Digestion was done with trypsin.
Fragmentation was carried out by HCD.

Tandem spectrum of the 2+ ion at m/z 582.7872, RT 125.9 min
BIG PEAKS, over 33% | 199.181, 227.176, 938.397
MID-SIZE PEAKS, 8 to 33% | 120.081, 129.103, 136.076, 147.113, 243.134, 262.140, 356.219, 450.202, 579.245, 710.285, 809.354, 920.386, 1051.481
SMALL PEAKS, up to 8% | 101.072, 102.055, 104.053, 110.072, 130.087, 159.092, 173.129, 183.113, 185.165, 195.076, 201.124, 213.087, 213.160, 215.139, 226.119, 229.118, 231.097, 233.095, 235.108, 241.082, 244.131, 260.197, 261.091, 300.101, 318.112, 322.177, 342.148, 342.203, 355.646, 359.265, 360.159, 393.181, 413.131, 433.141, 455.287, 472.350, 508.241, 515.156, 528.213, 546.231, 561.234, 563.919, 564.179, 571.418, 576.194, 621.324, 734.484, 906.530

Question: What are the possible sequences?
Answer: LLEVMEGMDK (99%)

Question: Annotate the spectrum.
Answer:
199.181: a2
938.397: y8
227.176: b2
710.285: y6
809.354: y7
450.202: y4
579.245: y5
356.219: b3
262.140: y2
147.113: y1
920.386: y8-H2O
1051.481: y9
243.134: int LE
129.103: y1-H2O
201.124: int EV-CO
318.112: int MEG
261.091: int ME
102.055: immonium E
215.139: int LE-CO
130.087: y1-NH3
561.234: y5-H2O
104.053: immonium M
229.118: int EV
393.181: y3
342.148: int EVM-H2O
342.203: int LEV
244.131: y2-H2O
433.141: int EGMD
360.159: int EVM
233.095: int ME-CO
300.101: int MEG-H2O
455.287: b4
355.646: y6²⁺

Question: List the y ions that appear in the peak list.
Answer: y1, y2, y3, y4, y5, y6, y7, y8 and y9.

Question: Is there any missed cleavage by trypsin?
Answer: Zero.

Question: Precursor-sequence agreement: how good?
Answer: +2.8 ppm, based on a calculated m/z of 582.7856.